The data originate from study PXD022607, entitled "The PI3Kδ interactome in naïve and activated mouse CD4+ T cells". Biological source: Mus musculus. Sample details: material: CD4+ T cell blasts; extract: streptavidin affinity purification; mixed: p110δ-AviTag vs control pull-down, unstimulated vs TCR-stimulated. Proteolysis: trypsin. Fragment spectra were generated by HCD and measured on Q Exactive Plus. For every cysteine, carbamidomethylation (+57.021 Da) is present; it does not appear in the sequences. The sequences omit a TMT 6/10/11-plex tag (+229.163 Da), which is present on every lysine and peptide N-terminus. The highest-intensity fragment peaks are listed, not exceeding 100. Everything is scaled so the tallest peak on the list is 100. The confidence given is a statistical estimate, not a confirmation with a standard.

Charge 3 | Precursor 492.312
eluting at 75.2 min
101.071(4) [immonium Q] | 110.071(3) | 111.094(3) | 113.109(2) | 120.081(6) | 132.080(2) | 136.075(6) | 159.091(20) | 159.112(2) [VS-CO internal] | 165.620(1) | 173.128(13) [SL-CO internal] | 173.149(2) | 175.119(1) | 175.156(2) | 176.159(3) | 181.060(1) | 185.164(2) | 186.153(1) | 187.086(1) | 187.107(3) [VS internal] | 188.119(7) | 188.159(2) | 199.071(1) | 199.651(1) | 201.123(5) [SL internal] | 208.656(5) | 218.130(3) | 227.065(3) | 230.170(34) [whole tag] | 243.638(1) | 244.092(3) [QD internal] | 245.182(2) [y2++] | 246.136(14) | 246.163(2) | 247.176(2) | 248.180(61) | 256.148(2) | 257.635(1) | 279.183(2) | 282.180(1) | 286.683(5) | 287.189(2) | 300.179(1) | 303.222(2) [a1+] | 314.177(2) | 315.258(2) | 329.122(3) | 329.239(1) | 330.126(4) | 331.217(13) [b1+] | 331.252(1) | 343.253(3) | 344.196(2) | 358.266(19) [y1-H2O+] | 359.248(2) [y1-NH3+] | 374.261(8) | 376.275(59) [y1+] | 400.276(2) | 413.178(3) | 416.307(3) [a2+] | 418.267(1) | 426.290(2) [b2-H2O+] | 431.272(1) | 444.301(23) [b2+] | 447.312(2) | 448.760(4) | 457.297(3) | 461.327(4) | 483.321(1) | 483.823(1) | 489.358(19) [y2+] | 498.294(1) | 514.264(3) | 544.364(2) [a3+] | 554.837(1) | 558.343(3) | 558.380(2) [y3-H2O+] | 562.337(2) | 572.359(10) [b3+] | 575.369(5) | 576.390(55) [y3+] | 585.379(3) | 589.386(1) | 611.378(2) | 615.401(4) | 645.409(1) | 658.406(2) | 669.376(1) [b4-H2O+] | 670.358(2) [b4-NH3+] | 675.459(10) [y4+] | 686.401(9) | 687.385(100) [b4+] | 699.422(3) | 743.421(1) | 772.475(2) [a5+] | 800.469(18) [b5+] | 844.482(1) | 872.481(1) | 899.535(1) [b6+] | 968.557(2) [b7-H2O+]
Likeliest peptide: TIQDLVSLK - 0.99
PTMs: only the fixed ones | Theoretical neutral mass: 1473.9172 Da | Intensity explained: 61% | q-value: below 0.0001 | Protein match: Translocation protein SEC63 homolog (Sec63, Q8VHE0) | Position in protein: 408-416 | Measured neutral mass: 1473.914 Da